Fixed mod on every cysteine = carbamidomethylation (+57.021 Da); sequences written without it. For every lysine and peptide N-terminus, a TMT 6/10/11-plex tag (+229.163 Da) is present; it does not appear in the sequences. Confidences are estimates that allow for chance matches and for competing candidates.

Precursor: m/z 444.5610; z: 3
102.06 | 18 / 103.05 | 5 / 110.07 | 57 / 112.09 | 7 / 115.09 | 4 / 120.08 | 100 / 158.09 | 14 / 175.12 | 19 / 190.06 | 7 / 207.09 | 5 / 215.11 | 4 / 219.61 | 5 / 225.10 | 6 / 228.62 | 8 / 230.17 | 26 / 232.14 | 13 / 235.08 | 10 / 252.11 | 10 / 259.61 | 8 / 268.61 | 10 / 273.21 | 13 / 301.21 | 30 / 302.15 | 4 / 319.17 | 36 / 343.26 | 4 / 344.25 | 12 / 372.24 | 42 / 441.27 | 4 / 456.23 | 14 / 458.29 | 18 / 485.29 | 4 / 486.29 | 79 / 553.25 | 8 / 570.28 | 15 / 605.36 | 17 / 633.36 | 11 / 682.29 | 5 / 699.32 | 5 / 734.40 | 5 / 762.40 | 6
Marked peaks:
ion	m/z
y1	175.12
y2	232.14
y3	319.17
y4	456.23
y4^2	228.62
y5	570.28
y6	699.32
b1	301.21
b2	372.24
b3	486.29
b4	633.36
b5	762.40
y1-NH3	158.09
y2-NH3	215.11
y3-NH3	302.15
y4-H2O^2	219.61
y5-NH3	553.25
y6-NH3	682.29
a1	273.21
a2	344.25
a3	458.29
a4	605.36
a5	734.40
internal-HS-H2O	207.09
internal-HS	225.10
internal-NH	252.11
imm. E	102.06
imm. H	110.07
imm. R-NH3	112.09
imm. F	120.08
cleaved tag	230.17
Proposed peptide: AANFENHSGR (firm, 99%)
Modified residues: only the fixed ones | Monoisotopic mass: 1330.6581 Da | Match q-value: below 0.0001 | Protein match: Vinculin (Vcl, Q64727) | Species: Mus musculus

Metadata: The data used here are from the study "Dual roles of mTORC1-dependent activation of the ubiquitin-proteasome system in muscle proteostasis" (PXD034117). Sample: Mus musculus. Sample details: material: skeletal muscle. Protein cleavage by trypsin. Note that the instrument was Q Exactive HF.